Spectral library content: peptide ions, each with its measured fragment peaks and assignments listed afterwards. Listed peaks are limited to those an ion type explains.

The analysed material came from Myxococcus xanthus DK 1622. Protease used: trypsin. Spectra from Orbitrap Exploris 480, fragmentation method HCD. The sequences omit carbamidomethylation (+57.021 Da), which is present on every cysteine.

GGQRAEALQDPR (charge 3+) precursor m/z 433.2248
254.161;2 y2-H2O|255.145;4 y2-NH3|258.135;1 y4++|272.172;100 y2|291.144;2 b6-H2O++
326.663;1 b7-H2O++|335.667;4 b7++|357.180;2 int(LQD)|387.201;4 y3|392.211;1 b8++
399.210;3 b4|427.219;11 precursor-H2O+++|470.246;4 b5|485.248;1 int(QRAE)|498.232;4 y4-NH3
515.259;16 y4|519.769;2 y9-NH3++|528.281;2 y9++|582.264;1 b6-NH3|599.289;16 b6
628.348;5 y5|642.332;6 a7|652.320;2 b7-H2O|670.328;35 b7|699.384;3 y6
755.418;3 a8|783.410;9 b8
Match confidence: very strong

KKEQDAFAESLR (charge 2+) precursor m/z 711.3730
257.196;21 b2|375.236;10 y3|386.240;11 b3|501.229;5 int(KEQD)|514.297;8 b4
575.314;12 y5|629.320;13 b5|647.326;85 y11++|700.362;8 b6|702.370;27 precursor-H2O++
702.861;75 precursor-NH3++|722.377;10 y6|793.425;39 y7|847.415;7 b7|908.443;32 y8
1036.510;38 y9|1047.521;8 b9|1147.554;6 y10-H2O|1148.535;7 y10-NH3|1165.551;100 y10
1293.637;14 y11
Match confidence: very strong

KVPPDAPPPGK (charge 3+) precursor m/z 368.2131
301.185;42 y3|325.222;18 b3|380.227;11 y4-H2O|398.240;100 y4|495.296;23 y5
537.306;46 b5|580.342;9 a6|591.325;9 b6-NH3|608.341;30 b6
Match confidence: very strong